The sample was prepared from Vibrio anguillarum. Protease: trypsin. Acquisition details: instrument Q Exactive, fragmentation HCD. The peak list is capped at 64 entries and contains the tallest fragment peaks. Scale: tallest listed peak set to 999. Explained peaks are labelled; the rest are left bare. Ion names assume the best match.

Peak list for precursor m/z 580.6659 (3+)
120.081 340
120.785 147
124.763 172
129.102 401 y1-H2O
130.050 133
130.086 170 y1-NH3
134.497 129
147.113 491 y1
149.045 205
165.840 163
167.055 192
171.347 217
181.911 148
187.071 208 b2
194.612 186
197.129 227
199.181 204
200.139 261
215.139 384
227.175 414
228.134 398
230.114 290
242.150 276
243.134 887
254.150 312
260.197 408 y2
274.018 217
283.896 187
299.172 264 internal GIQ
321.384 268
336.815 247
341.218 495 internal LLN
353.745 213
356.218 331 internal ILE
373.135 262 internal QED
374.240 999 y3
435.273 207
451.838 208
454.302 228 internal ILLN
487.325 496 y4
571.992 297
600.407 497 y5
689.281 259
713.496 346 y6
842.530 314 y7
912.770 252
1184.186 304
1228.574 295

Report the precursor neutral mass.
(m/z − 1.00728) × 3 = 1738.976 Da.

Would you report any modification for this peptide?
None to report.

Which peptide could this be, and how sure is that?
EGIQEDILEILLNLK
Probability: 0.99

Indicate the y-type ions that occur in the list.
y1, y2, y3, y4, y5, y6 and y7.